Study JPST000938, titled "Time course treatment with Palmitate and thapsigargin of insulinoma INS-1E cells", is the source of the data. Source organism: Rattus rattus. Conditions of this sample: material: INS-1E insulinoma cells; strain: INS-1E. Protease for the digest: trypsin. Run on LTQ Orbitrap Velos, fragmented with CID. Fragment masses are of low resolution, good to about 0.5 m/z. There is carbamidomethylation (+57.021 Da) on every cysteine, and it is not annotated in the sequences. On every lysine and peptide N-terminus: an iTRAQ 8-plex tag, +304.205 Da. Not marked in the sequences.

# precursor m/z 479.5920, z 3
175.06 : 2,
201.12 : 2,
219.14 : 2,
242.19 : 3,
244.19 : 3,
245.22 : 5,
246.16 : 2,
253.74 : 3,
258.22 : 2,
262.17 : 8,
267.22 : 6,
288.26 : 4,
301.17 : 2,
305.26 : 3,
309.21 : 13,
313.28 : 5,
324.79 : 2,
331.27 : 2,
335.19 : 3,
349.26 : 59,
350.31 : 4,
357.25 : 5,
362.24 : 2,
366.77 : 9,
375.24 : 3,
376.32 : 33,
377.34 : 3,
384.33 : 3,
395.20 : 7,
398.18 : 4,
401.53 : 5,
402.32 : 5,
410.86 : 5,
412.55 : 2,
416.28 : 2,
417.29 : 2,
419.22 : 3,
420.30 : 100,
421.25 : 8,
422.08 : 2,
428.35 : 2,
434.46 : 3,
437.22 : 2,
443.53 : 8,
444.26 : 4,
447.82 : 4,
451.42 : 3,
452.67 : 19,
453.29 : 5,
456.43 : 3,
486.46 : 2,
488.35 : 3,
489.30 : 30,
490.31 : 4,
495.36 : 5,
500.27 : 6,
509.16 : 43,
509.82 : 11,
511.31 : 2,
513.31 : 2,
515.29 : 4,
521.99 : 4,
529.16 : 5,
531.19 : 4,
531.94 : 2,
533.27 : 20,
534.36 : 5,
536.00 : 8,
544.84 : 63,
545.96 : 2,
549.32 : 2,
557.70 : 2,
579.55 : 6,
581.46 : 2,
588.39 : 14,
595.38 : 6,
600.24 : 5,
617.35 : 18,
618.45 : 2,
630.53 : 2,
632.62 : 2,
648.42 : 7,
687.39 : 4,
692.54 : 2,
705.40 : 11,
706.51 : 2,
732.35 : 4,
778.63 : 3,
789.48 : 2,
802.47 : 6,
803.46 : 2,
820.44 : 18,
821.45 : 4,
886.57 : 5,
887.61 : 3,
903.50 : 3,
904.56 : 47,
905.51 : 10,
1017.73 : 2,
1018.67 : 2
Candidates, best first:
1. ALQDGDLASSR: 99%
Mods: only the fixed ones; Chemical formula: C52[13C]7H101N18[15N]O22; Theoretical neutral mass: 1435.7574 Da; Intensity explained: 72%; Cleavages seen: 9 of 10; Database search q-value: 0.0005; Observed mass: 1435.754 Da; Stretches of unproven order: S10-R11
Assignments: 244.19 -> y2-H2O, 262.17 -> y2, 267.22 -> y5++, 309.21 -> b3++, 324.79 -> y6++, 349.26 -> y3, 350.31 -> y3 13C, 366.77 -> b4++, 376.32 -> b1, 377.34 -> b1 13C, 410.86 -> y8++, 420.30 -> y4, 421.25 -> y4 13C, 452.67 -> b6++, 489.30 -> b2, 490.31 -> b2 13C, 509.16 -> b7++, 533.27 -> y5, 534.36 -> y5 13C, 536.00 -> b8-H2O++, 544.84 -> b8++, 588.39 -> b9++, 617.35 -> b3, 618.45 -> b3 13C, 648.42 -> y6, 705.40 -> y7, 706.51 -> y7 13C, 789.48 -> b5, 820.44 -> y8, 821.45 -> y8 13C, 904.56 -> b6, 905.51 -> b6 13C, 1017.73 -> b7, 1018.67 -> b7 13C